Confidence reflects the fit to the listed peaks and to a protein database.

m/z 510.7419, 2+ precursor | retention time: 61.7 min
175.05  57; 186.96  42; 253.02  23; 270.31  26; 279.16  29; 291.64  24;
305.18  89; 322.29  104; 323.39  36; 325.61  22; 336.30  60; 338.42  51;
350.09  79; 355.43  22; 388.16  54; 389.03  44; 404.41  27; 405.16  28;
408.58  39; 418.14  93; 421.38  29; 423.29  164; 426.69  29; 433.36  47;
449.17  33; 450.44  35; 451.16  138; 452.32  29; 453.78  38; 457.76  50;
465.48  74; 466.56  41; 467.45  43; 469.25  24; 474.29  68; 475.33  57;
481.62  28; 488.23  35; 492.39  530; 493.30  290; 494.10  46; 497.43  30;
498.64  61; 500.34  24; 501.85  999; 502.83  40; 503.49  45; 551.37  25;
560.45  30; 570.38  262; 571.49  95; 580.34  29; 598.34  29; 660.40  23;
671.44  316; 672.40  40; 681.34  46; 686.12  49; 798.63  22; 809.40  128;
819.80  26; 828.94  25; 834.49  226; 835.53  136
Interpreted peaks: 305.18 is y(2)-NH3, 322.29 is y(2), 418.14 is y(6)^2+, 423.29 is y(3), 451.16 is b(4), 452.32 is b(4) M+1, 501.85 is p-H2O^2+, 570.38 is y(4), 571.49 is y(4) M+1, 580.34 is b(5)-H2O, 598.34 is b(5), 671.44 is y(5), 672.40 is y(5) M+1, 681.34 is b(6)-H2O, 834.49 is y(6), 835.53 is y(6) M+1
Best match: N(deam)AYTFTFR
Reliability: 98%
PTMs: deamidation on N1
Theoretical neutral mass: 1019.4712 Da
Error: -2.0 ppm
Intensity explained: 51%
Backbone bonds with an ion: 5 of 7
Observed mass: 1019.469 Da
Order taken from the database: N1-A2, F7-R8

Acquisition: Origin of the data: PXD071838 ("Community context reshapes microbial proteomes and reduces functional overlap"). Pellets sonicated, supernatant proteins enriched with StrataClean beads; SDS-PAGE lanes cut and in-gel digested (pairwise pellets: S-Trap plus basic pH RP fractionation). C18 nanoLC 100 min gradient, CID on LTQ Orbitrap, Orbitrap Velos Pro or Orbitrap Elite. Protease: trypsin. How were the ions fragmented? By CID. Fragments were measured at unit resolution, so match them within 0.5 m/z.